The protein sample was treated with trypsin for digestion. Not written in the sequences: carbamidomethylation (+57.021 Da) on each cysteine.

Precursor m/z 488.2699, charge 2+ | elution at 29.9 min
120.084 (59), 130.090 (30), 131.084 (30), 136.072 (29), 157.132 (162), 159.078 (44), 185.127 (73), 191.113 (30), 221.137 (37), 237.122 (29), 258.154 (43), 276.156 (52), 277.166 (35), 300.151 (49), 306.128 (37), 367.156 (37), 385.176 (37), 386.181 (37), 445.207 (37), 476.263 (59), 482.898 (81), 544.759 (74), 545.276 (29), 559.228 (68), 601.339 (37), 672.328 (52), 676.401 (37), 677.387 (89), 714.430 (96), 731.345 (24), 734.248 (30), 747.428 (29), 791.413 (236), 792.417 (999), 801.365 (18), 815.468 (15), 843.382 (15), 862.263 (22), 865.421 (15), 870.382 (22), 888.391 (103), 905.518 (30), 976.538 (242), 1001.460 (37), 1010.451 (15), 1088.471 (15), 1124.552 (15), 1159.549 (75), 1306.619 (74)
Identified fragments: a2 at 157.132, b2 at 185.127, y2 at 276.156, b3 at 300.151, y4 at 476.263, y6 at 676.401, y7 at 791.413
Top hit: AIDSLSIEK
Conf.: 95%
Other possibilities: -
Modified residues: none
Chemical formula: C42H74N10O16
Monoisotopic mass: 974.5284 Da
Error: -3.3 ppm
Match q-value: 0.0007
Neutral mass: 974.525 Da